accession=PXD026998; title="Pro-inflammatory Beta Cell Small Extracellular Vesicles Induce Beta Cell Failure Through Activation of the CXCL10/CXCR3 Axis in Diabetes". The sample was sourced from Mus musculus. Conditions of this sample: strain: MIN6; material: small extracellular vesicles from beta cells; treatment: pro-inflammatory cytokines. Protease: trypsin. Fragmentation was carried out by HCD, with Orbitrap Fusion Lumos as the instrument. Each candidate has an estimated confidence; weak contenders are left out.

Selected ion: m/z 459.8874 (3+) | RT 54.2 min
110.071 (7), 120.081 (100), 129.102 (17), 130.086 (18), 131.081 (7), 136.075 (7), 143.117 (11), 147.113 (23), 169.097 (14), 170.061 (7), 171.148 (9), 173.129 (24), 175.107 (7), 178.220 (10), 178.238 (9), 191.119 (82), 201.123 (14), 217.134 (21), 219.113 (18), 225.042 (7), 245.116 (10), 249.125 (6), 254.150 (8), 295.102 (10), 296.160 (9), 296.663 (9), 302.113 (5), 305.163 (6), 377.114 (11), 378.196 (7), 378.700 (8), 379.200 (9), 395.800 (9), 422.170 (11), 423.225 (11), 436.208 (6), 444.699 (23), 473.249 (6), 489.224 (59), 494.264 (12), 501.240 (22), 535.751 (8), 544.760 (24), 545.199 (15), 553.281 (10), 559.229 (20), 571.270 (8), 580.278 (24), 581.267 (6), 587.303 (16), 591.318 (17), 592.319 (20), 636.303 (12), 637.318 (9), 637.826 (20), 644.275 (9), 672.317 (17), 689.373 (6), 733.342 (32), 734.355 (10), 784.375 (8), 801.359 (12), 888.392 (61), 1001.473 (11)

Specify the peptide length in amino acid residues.
Residue count: 12.

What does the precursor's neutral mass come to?
Computed: 1376.640 Da. Method: (m/z − 1.00728) × 3.

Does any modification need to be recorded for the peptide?
Yes, this peptide carries carbamidomethylation on C10.

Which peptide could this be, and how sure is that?
AFASLSELHC[Carbamidomethyl]DK
Certainty: 0.99

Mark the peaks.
{"110.071": "imm(H)", "120.081": "imm(F)", "129.102": "y(1)-18", "130.086": "y(1)-17", "147.113": "y(1)", "173.129": "int(SL-28)", "191.119": "a(2)", "201.123": "int(SL)", "219.113": "b(2)", "245.116": "y(2)-17", "422.170": "y(3)", "436.208": "y(11)^3+", "444.699": "y(7)^2+", "501.240": "y(8)^2+", "535.751": "y(9)-18^2+", "544.760": "y(9)^2+", "559.229": "y(4)", "571.270": "y(10)-18^2+", "580.278": "y(10)^2+", "672.317": "y(5)", "801.359": "y(6)", "888.392": "y(7)", "1001.473": "y(8)"}